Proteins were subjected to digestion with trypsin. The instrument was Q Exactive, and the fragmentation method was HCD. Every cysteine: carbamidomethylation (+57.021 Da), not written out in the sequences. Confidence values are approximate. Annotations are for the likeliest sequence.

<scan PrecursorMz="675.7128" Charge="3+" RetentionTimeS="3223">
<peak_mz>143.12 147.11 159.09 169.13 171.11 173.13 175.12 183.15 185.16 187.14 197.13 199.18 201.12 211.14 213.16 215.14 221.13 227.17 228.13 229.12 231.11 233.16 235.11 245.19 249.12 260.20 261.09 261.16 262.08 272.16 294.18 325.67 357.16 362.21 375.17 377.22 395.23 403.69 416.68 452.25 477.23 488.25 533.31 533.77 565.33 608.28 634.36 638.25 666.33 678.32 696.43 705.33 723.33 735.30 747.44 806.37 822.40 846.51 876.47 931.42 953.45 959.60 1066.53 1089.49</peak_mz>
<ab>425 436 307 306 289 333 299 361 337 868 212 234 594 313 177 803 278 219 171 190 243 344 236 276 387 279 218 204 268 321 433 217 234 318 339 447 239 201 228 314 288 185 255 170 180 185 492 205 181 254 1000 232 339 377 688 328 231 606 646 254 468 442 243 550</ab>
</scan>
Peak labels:
| m/z | ion |
|---|---|
| 147.11 | y1+ |
| 260.20 | y2+ |
| 187.14 | y3++ |
| 533.31 | y4+ |
| 634.36 | y5+ |
| 747.44 | y6+ |
| 846.51 | y7+ |
| 959.60 | y8+ |
| 678.32 | b6+ |
| 806.37 | b7+ |
| 403.69 | b7++ |
| 953.45 | b8+ |
| 477.23 | b8++ |
| 1066.53 | b9+ |
| 533.77 | b9++ |
| 171.11 | a2+ |
| 357.16 | LTC-H2O internal |
| 375.17 | LTC internal |
| 488.25 | LTCI internal |
| 705.33 | PHENVQ internal |
Putative IDs:
1) TPHENVQFLLVLTCILK: 99%
Modifications: only the fixed ones; Formula: C93H153N23O25S; Calculated mass: 2024.1129 Da; Bonds covered: 11 of 16; Observed mass: 2024.117 Da